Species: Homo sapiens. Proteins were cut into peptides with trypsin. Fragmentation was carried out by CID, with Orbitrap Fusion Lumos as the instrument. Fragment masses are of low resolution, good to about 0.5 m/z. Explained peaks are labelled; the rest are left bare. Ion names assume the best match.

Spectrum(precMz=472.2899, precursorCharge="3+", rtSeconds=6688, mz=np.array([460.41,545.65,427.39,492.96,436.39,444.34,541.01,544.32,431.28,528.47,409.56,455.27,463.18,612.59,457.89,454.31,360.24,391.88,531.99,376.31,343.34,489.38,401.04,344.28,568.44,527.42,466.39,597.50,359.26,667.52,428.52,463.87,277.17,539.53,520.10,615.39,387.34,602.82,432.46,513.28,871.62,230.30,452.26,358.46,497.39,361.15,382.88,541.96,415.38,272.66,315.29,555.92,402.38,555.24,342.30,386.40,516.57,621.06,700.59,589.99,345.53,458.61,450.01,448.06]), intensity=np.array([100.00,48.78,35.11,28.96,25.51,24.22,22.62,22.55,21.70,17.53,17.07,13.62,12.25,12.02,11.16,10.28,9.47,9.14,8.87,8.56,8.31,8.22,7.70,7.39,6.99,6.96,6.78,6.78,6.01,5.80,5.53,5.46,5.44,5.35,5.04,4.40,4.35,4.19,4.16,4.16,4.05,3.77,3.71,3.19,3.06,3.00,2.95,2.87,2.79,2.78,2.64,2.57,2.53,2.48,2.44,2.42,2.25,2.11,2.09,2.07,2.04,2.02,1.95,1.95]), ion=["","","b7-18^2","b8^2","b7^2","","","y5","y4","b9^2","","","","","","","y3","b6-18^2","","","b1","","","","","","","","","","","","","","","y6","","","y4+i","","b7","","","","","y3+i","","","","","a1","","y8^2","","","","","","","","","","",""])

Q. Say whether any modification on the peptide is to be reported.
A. The answer is yes: a TMT 6/10/11-plex tag on the N-terminus.

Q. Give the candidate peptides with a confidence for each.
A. (tmt)-IVGLSTALANAR
Reliability: 99%
Competing matches: none found

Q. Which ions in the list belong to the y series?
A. y3, y4, y5, y6 and y8.